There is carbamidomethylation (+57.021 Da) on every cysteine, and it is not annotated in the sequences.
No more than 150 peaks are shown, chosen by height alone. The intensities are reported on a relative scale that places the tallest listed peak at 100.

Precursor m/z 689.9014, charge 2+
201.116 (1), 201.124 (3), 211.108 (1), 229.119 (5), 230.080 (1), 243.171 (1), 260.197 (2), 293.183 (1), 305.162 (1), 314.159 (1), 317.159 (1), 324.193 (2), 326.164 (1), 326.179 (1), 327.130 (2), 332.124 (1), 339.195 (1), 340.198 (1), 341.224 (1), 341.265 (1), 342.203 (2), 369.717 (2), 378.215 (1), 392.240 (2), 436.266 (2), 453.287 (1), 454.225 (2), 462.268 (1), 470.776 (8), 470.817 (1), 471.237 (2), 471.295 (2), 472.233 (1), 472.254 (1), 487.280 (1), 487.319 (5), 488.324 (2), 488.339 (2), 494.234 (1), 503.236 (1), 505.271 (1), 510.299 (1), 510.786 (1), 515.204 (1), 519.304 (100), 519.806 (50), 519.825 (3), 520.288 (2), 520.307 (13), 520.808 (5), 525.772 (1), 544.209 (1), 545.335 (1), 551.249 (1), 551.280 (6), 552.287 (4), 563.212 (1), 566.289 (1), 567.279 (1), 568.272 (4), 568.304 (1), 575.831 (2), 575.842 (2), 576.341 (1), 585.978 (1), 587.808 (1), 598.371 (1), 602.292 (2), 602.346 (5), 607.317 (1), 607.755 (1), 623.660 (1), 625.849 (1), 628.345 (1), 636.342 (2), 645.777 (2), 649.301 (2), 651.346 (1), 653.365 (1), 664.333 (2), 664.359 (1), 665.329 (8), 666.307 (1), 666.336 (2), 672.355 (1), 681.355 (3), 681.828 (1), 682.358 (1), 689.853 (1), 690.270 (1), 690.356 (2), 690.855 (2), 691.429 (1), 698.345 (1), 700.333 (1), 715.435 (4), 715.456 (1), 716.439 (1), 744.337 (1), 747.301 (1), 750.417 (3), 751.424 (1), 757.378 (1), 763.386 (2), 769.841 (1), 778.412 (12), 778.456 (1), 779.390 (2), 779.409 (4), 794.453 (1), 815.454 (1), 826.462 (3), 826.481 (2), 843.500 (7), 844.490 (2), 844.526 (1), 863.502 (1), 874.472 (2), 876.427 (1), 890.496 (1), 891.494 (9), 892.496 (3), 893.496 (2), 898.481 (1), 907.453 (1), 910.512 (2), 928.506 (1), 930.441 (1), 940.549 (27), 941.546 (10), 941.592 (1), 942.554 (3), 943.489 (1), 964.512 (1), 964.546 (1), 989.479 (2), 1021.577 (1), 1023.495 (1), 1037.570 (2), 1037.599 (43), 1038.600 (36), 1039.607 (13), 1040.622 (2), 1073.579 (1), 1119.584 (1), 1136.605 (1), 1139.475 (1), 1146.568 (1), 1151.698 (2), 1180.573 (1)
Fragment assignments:
- int LD-CO, 201.124
- int LD, 229.119
- y2-NH3, 243.171
- y2, 260.197
- b3-H2O, 324.193
- b3, 342.203
- y8-NH3^2, 462.268
- y8^2, 470.776
- y4, 487.319
- y4 isotope, 488.324
- y9-H2O^2, 510.299
- y9-NH3^2, 510.786
- y9^2, 519.304
- y9^2 isotope, 519.806
- y9^2 2nd isotope, 520.307
- y9^2 3rd isotope, 520.808
- int PPQLD, 551.280
- int PPQLD isotope, 552.287
- int PQLDN, 568.272
- y5, 602.346
- b6, 664.359
- int PPQLDN, 665.329
- int PPQLDN isotope, 666.336
- int PQLDNL, 681.355
- int PQLDNL isotope, 682.358
- y6, 715.435
- y6 isotope, 716.439
- y7-NH3, 826.462
- y7, 843.500
- b8-H2O, 874.472
- y8, 940.549
- y8 isotope, 941.546
- y8 2nd isotope, 942.554
- b9-NH3, 989.479
- y9, 1037.599
- y9 isotope, 1038.600
- y9 2nd isotope, 1039.607
- b10, 1119.584
Proposed sequence: EIVPPQLDNLLK (prob. 90%) or EVIPPQLDNLLK (prob. 10%)
Two adjacent residues could be the other way round.
PTMs: none | Monoisotopic mass: 1377.7868 Da | Intensity explained: 69% | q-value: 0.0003 | Residues the ladder does not order: E1-V3, N9-L10, L11-K12

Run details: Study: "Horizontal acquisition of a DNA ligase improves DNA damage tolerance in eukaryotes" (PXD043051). Sample: Adineta vaga. Conditions of this sample: material: whole animal soluble protein extract. Protein digestion was performed with trypsin. Instrument for these spectra: timsTOF Pro.